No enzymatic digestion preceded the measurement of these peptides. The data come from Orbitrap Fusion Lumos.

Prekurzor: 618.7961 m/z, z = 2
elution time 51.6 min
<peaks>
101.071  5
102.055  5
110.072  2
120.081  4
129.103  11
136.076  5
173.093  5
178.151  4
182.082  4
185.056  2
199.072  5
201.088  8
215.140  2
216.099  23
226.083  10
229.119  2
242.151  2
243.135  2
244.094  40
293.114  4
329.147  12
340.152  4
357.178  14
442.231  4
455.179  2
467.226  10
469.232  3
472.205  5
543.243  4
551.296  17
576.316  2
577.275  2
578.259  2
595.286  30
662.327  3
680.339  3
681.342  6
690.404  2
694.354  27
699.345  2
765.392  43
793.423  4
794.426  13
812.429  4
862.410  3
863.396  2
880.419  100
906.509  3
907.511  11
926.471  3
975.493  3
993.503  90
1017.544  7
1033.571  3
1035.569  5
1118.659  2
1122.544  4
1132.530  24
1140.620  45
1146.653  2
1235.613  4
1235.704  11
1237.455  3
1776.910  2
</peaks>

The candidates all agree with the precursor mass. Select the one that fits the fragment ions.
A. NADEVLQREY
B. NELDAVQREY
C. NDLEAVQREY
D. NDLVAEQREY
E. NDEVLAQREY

(B)
Matched b and y ions per candidate: 5 for A, 13 for B, 9 for C, 6 for D and 5 for E.

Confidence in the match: confident, 99%
Ions assigned:
immonium Q 101.071
immonium E 102.055
immonium Y 136.076
y1 182.082
int EL-CO 215.140
a2 216.099
b2-H2O 226.083
int LD 229.119
int EL 243.135
b2 244.094
y2-H2O 293.114
b3-NH3 340.152
b3 357.178
b4-NH3 455.179
y3 467.226
b4 472.205
b5 543.243
y4-H2O 577.275
y4-NH3 578.259
y4 595.286
y5 694.354
y6 765.392
y7-H2O 862.410
y7-NH3 863.396
y7 880.419
b8 926.471
y8-H2O 975.493
y8 993.503
y9 1122.544
Further peaks fit a co-eluting peptide: AEQLLEPHVQA, 2+, precursor 617.82. Ions: b2 201.088, b3 329.147, b4 442.231, y5 551.296, y6 680.339, y7 793.423, y8 906.509, b9 1017.544